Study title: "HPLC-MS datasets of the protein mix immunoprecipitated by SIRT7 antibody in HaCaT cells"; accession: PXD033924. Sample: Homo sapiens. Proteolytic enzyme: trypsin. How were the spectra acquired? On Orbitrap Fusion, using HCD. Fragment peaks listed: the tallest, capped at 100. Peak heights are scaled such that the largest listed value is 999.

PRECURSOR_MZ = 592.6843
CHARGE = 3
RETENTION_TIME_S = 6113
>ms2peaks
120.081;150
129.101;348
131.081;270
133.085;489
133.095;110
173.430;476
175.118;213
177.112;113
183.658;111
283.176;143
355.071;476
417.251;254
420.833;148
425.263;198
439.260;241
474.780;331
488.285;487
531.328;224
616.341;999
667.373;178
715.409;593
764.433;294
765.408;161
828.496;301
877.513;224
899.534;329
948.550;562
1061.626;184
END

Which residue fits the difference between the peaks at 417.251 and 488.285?
Subtraction gives 71.034, which matches the residue mass of alanine (A) (71.037).

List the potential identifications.
1) GGPVKIDPLALVQAIER (prob. 0.99)

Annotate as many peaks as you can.
175.12 is y1 +R, 417.25 is y3 +IE, 488.29 is y4 +A, 616.34 is y5 +Q, 715.41 is y6 +V, 828.50 is y7 +L, 899.53 is y8 +A, 439.26 is b5, 667.37 is b7 +ID, 764.43 is b8 +P, 877.51 is b9 +L, 948.55 is b10 +A, 474.78 is b10^2, 1061.63 is b11 +L, 531.33 is b11^2

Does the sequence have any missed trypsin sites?
Yes, 1: after K5.